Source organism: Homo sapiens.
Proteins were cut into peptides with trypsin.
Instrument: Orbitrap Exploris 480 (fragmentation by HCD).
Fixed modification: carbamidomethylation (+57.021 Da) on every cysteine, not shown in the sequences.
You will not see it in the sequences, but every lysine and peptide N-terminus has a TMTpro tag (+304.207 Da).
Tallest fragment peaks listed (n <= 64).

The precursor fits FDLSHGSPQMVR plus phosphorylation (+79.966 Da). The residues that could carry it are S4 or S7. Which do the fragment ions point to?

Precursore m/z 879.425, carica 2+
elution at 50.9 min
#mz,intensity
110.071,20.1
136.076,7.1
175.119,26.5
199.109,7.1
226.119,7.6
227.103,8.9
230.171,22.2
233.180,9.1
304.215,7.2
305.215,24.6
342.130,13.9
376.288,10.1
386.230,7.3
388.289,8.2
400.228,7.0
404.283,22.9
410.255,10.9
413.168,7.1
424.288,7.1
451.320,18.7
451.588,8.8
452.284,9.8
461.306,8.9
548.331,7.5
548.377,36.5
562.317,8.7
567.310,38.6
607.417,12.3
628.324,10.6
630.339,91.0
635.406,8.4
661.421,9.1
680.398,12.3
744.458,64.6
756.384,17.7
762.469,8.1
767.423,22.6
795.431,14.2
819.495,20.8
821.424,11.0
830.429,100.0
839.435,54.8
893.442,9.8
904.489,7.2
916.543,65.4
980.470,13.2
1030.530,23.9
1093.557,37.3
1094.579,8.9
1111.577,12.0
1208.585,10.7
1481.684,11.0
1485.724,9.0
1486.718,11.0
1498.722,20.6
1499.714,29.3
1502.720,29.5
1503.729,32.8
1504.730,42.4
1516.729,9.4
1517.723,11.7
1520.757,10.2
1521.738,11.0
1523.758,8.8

b4 at 767.423 and b5 at 904.489 will fit S7 but will not fit S4. Site: S7. Peptide: FDLSHGS[Phospho]PQMVR.

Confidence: 99%
Peaks accounted for: immonium H (110.071), y1 (175.119), whole tag (305.215), a1 (424.288), b1 (452.284), b2 (567.310), b9-H3PO4^2 (628.324), y5 (630.339), b3 (680.398), y7-H3PO4 (756.384), b4 (767.423), precursor-H3PO4^2 (830.429), y8-H3PO4 (893.442), b5 (904.489), y9-H3PO4 (980.470), b7-H3PO4 (1030.530), y10-H3PO4 (1093.557), y11-H3PO4 (1208.585)